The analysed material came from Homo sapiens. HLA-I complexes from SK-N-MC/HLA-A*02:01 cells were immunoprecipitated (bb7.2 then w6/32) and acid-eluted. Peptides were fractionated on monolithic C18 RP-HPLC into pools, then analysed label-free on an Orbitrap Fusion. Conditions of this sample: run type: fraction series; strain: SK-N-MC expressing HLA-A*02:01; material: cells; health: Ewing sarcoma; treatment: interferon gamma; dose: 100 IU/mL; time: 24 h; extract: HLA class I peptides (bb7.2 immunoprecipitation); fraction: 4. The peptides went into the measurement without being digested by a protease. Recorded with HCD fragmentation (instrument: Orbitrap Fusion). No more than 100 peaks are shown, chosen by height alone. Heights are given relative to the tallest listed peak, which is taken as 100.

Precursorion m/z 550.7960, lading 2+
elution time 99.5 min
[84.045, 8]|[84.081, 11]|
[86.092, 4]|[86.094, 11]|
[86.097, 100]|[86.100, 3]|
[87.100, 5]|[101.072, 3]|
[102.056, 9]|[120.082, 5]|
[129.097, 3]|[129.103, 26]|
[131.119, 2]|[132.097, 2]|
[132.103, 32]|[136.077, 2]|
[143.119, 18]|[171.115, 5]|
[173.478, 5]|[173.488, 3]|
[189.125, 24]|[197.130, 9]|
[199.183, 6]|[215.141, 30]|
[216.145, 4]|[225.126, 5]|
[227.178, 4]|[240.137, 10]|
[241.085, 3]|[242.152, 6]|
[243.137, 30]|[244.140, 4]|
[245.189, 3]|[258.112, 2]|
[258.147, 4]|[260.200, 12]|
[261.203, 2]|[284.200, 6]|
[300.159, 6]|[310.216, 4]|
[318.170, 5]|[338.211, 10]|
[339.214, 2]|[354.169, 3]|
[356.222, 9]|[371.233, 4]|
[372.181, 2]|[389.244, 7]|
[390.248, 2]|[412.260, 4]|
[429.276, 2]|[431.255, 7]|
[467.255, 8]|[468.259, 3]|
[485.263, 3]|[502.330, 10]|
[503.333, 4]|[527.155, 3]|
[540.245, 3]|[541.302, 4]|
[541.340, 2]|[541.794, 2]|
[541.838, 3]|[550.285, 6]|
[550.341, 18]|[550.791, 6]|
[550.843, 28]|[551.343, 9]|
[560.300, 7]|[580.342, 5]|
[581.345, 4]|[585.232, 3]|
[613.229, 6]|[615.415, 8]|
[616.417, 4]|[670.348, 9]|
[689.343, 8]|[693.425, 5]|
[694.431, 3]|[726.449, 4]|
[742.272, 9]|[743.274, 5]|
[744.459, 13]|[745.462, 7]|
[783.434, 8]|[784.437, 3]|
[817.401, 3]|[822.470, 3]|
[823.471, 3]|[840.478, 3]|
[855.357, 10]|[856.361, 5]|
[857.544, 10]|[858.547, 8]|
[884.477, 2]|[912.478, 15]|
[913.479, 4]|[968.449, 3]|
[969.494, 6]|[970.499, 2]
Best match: GLLQEELEGL
Confidence: 99%
Precursor error: +1.2 ppm
Explained intensity: 39%
Bonds covered: 8 of 9
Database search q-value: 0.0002
Source protein: Mitotic spindle assembly checkpoint protein MAD1 (MAD1L1, Q9Y6D9)
Protein's organism: Homo sapiens
Stretches of unproven order: G1-L2
Peaks accounted for: imm(E-H2O) (84.05), imm(L/I) (86.10), imm(L/I) isotope (87.10), imm(Q) (101.07), imm(E) (102.06), y(1) (132.10), a(2) (143.12), b(2) (171.12), y(2) (189.13), b(3) (284.20), y(3)-H2O (300.16), y(3) (318.17), int EEL-H2O (354.17), int EEL (372.18), b(4) (412.26), y(4) (431.26), b(5) (541.30), prec-H2O++ (541.79), y(5) (560.30), b(6) (670.35), y(6) (689.34), b(7) (783.43), b(7) isotope (784.44), y(7) (817.40), a(8) (884.48), b(8) (912.48), b(8) isotope (913.48), b(9) (969.49), b(9) isotope (970.50)